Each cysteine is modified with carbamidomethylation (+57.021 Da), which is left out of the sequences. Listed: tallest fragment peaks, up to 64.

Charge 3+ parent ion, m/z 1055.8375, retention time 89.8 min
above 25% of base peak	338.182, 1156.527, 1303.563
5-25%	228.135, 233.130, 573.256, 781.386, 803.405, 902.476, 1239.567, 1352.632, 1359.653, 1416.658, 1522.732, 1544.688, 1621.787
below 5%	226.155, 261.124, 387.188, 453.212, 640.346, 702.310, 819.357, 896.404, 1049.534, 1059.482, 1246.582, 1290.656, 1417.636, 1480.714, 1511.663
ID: SIADGEFPKWDLYVQIM[Oxidation]PYDEAKDYR, 0.99
PTMs: oxidation on M17
Monoisotopic mass: 3164.4801 Da
Precursor error: +3.3 ppm
Bond coverage: 14 of 25
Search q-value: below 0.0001
Order taken from the database: S1-D4, G5-E6, F7-D11, E21-K23, Y25-R26
Fragment assignments:
1156.53  y9
338.18  y2
1303.56  y10
803.41  internal-PKWDLY
1239.57  y10-CH4SO
1359.65  b12
1621.79  b14
228.14  internal-VQ
781.39  y6
1522.73  b13
1416.66  y11
1544.69  y12
573.26  b6
1352.63  y21-H2O²⁺
233.13  internal-PY-CO
1480.71  y12-CH4SO
453.21  y3
1246.58  b11
896.40  y7
1059.48  y8
387.19  b4
226.16  internal-PK
702.31  b7-H2O
640.35  internal-PKWDL
261.12  internal-PY

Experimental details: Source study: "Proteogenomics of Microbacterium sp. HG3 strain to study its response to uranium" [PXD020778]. This sample is of Microbacterium sp. origin. Enzyme used for proteolysis: trypsin. Run on Q Exactive HF.